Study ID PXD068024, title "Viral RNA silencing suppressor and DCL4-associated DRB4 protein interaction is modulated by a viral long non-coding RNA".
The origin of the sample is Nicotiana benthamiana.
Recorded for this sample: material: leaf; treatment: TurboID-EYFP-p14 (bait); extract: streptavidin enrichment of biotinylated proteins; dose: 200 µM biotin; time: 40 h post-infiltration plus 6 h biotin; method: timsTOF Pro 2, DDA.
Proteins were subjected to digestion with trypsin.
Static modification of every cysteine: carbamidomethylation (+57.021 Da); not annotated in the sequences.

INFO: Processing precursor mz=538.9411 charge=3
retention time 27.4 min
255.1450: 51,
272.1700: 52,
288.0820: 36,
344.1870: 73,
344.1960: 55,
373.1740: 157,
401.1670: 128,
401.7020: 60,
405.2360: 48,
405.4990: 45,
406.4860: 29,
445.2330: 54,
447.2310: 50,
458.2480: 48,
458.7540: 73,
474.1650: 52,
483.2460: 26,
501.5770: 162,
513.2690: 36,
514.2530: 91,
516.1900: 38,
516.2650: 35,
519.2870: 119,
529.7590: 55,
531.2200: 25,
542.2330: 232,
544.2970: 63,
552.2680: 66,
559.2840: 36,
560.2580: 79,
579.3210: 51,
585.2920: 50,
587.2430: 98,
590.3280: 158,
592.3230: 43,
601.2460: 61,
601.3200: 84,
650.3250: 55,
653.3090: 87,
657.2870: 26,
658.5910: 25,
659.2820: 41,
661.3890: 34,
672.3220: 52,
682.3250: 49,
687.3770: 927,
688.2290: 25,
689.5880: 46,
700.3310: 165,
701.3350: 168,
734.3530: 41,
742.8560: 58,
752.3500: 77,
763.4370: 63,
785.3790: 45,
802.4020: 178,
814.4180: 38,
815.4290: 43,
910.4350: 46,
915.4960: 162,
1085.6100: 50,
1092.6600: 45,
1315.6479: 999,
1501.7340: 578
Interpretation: LWDDGIIDPADTRK
Certainty: 99%
Next best: none in contention
Molecular formula: C71H111N19O24
Calculated mass: 1613.8049 Da
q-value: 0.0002
Precursor neutral mass: 1613.801 Da
Identified fragments:
internal DDG: 288.0820
y_6^2+: 344.1960
internal DDGI: 401.1670
y_7^2+: 401.7020
y_8^2+: 458.2480
internal WDDG: 474.1650
y_4: 519.2870
b_5: 587.2430
y_5: 590.3280
b_6-18: 682.3250
y_6: 687.3770
b_6: 700.3310
y_13-17^2+: 742.8560
y_7-17: 785.3790
y_7: 802.4020
b_8-18: 910.4350
y_8: 915.4960
y_10: 1085.6100
y_12: 1315.6479
y_13: 1501.7340